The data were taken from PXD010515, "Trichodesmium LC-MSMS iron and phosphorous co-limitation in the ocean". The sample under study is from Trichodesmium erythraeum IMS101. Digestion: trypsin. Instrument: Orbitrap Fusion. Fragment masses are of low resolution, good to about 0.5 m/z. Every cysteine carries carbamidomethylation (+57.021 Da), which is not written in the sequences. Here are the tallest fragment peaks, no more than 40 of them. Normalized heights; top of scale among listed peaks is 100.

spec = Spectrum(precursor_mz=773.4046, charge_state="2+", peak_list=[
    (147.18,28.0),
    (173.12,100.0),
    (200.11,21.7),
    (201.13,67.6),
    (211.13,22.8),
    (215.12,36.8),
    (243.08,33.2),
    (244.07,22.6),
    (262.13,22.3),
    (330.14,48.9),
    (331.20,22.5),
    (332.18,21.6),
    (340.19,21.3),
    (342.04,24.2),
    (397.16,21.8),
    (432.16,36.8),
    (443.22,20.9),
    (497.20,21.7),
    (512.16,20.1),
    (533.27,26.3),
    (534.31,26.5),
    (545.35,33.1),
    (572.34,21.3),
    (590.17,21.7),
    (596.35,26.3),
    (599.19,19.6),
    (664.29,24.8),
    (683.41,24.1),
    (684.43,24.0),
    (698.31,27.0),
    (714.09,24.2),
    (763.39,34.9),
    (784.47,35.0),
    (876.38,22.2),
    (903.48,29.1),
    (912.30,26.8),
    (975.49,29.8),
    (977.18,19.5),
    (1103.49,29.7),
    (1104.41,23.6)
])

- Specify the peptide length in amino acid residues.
  14 residues in total.

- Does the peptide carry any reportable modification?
  None to report.

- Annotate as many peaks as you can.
  y(1) +K (147.18) | y(2) +D (262.13) | y(4) +AV (432.16) | y(5) +T (533.27) | y(8) +ELQ (903.48) | y(10) +EA (1103.49) | b(2) +SI (201.13) | b(3) +E (330.14) | b(4) +I (443.22) | b(5) +E (572.34) | y(12)-H2O(2+) (664.29) | a(2) (173.12) | y(10) iso1 (1104.41)

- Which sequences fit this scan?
  SIEIEAELQTAVDK - very strong

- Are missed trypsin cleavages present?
  No missed cleavages.

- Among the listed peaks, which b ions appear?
  b2, b3, b4 and b5.